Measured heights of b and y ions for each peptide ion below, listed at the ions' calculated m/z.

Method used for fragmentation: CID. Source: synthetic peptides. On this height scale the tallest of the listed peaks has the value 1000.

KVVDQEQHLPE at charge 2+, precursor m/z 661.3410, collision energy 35
245.113:450 y2, 327.239:20 b3, 358.197:40 y3, 442.266:110 b4, 482.746:110 b8^2, 495.256:20 y4, 539.288:210 b9^2, 570.325:10 b5, 587.814:70 b10^2, 597.293:10 y10^2
623.315:20 y5, 699.367:40 b6, 752.357:20 y6, 827.426:40 b7, 880.416:90 y7, 964.485:100 b8, 995.443:60 y8, 1077.569:1000 b9, 1094.511:50 y9, 1193.580:30 y10

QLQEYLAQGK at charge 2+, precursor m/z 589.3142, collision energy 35
204.134:167 y2, 242.150:83 b2, 258.661:167 y5^2, 332.193:250 y3, 403.230:1000 y4, 404.714:167 y7^2, 468.743:167 y8^2, 499.251:83 b4, 516.314:750 y5, 679.377:750 y6
775.398:83 b6, 808.420:667 y7, 936.479:583 y8

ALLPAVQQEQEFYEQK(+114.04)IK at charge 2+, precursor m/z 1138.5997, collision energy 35
466.302:30 b5, 502.335:70 y3, 565.371:80 b6, 630.393:100 y4, 663.838:10 y9^2, 693.429:40 b7, 759.436:160 y5, 821.488:40 b8, 856.418:40 y12^2, 905.952:50 y13^2
922.499:210 y6, 941.471:20 y14^2, 950.531:60 b9, 989.997:1000 y15^2, 1009.005:20 b16^2, 1046.539:130 y16^2, 1069.568:210 y7, 1078.589:40 b10, 1198.610:130 y8, 1207.632:50 b11
1326.669:150 y9, 1354.700:60 b12, 1455.711:180 y10, 1517.763:50 b13, 1583.770:150 y11, 1646.806:40 b14, 1711.829:160 y12, 1774.865:30 b15, 1810.897:50 y13, 1881.934:10 y14
1978.987:70 y15